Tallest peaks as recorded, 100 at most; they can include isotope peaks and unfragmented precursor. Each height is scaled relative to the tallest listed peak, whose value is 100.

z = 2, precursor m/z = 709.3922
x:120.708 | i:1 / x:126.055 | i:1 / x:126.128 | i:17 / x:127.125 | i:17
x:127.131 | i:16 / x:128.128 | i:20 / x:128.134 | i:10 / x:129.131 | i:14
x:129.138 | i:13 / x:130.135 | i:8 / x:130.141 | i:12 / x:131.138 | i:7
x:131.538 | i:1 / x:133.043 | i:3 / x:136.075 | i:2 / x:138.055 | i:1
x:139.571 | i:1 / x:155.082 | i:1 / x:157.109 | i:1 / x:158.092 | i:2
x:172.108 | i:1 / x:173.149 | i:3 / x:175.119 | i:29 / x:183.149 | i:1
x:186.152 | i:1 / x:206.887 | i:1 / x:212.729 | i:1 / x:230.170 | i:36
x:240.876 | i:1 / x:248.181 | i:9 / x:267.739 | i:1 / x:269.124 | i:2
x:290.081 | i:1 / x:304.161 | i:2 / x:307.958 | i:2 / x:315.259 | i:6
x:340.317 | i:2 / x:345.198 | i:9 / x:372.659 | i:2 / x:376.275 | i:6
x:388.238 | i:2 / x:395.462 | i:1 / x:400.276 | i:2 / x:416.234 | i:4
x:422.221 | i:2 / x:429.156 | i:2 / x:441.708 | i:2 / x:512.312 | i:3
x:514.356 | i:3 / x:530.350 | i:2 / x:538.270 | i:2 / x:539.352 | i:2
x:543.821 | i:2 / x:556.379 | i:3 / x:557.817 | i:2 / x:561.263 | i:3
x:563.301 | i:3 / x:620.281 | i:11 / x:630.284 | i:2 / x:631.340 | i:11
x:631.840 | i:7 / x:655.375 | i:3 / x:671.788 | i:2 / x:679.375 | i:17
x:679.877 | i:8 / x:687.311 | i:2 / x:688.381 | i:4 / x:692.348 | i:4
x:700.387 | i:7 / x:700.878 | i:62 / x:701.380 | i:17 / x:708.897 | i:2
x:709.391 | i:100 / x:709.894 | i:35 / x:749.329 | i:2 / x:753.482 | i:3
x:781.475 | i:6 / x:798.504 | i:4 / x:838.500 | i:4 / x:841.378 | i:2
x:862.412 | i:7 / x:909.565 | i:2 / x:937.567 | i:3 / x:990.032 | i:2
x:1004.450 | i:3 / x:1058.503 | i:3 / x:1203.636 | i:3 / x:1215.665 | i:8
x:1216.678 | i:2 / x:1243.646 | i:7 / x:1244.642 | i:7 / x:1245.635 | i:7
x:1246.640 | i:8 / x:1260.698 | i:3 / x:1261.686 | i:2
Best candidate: [TMT6plex]-LGRLEGVC[Carbamidomethyl]ER [almost certain]
Modifications: a TMT 6/10/11-plex tag on the N-terminus and carbamidomethylation on C8
Molecular formula: C56[13C]4H105N18[15N]O18S
Calculated monoisotopic mass: 1416.7710 Da
Matched intensity: 71%
Backbone bonds with an ion: 7 of 9
From protein: EMILIN-1 (EMILIN1, Q9Y6C2)
Position in protein: 727-736
Fragment annotation: y1 175.119; y2 304.161; y5 620.281; y6 749.329; y7 862.412; y9++ 538.270; b2 400.276; b3 556.379; b5 798.504; b8++ 557.817; y1-H2O 157.109; y1-NH3 158.092; y9-NH3 1058.503; b3-NH3 539.352; b5-NH3 781.475; b6-NH3 838.500; b7-NH3 937.567; a1 315.259; precursor-H2O++ 700.387; precursor-NH3++ 700.878; precursor++ 709.391; int C[Carbamidomethyl]E 290.081; immonium C(cam) 133.043; tag ion 230.170; reporter ion 126.128; reporter ion 127.125; reporter ion 127.131; reporter ion 128.128; reporter ion 128.134; reporter ion 129.131; reporter ion 129.138; reporter ion 130.135; reporter ion 130.141; reporter ion 131.138; precursor-NH3++ isotope 701.380; precursor++ isotope 709.894

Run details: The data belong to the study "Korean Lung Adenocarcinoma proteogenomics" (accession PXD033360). Origin (species): Homo sapiens. Conditions of this sample: material: lung tissue; clinical group: never-smoker lung adenocarcinoma without EGFR or ALK alteration; extract: tryptic peptides, high-pH reversed-phase fraction, global proteome; fraction: 19. Proteolytic enzyme: trypsin. The fragmentation method was HCD, and the measurements were made on Q Exactive.